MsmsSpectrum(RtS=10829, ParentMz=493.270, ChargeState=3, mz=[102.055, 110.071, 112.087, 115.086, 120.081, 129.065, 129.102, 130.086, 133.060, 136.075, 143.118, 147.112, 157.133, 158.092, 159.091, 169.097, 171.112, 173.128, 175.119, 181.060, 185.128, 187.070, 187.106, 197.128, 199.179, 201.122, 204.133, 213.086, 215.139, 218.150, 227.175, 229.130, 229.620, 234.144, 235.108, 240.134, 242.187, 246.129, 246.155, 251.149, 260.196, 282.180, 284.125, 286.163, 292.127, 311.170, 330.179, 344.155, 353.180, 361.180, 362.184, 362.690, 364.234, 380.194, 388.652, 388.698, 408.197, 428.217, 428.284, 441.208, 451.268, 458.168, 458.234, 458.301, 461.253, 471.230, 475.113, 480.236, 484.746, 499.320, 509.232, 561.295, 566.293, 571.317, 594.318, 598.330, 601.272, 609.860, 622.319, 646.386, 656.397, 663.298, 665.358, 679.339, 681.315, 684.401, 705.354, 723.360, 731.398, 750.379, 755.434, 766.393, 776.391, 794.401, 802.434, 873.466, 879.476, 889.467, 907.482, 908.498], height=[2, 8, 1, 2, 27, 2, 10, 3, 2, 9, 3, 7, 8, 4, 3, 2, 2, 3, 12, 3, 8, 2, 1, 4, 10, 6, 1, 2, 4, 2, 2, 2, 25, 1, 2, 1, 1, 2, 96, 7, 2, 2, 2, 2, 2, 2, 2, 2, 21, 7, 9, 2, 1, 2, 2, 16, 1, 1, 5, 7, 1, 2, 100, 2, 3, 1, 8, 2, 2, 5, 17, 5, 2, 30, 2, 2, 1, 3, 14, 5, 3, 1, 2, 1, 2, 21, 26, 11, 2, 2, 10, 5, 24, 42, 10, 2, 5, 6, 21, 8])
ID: HLEELTALLPDAR
Estimated confidence: confident
Alternatives: none
Formula: C65H108N18O21 | Bond coverage: 11 of 12 | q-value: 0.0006 | Neutral mass: 1476.788 Da
Peak identities:
y1	175.119
y2	246.155
y3	361.180
y4	458.234
y4 2+	229.620
y5	571.317
y5 2+	286.163
y6	684.401
y7	755.434
b2	251.149
b3	380.194
b4	509.232
b5	622.319
b6	723.360
b6 2+	362.184
b7	794.401
b8	907.482
y1-NH3	158.092
y2-NH3	229.130
y3-NH3	344.155
y4-NH3	441.208
b6-H2O	705.354
b6-H2O 2+	353.180
b7-H2O	776.391
b7-H2O 2+	388.698
b8-H2O	889.467
a5	594.318
int AL-CO	157.133
int AL	185.128
int DA	187.070
int LT-H2O	197.128
int LL-CO	199.179
int PD	213.086
int LT	215.139
int LL	227.175
int PDA	284.125
imm(E)	102.055
imm(H)	110.071
imm(R-NH3)	112.087

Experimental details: The protease here was trypsin. Instrument: Q Exactive, HCD.